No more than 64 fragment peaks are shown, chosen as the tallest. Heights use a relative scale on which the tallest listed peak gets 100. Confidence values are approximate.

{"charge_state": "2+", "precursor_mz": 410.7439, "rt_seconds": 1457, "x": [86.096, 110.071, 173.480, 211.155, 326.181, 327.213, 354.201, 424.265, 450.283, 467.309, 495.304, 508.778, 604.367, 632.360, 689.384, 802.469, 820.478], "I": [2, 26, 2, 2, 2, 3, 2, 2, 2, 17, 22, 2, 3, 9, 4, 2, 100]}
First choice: RVAPAHGL (very strong)
Formula: C36H61N13O9 | Calculated mass: 819.4715 Da | Precursor mass error: +2.1 ppm | Explained intensity: 94% | Cleavages seen: 5 of 7
Annotated peaks:
mz,ion
86.096,immonium L/I
110.071,immonium H
326.181,y3+
327.213,b3+
424.265,b4+
467.309,a5+
495.304,b5+
604.367,a6+
632.360,b6+
689.384,b7+
820.478,p+

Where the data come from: The sample originates from Homo sapiens. Experimental condition: run type: fraction series; strain: SK-N-MC expressing HLA-A*02:01; material: cells; health: Ewing sarcoma; treatment: untreated; extract: HLA class I peptides (bb7.2 immunoprecipitation); fraction: 2. Protease treatment was omitted before the peptides were measured. Analysis was carried out on Orbitrap Fusion.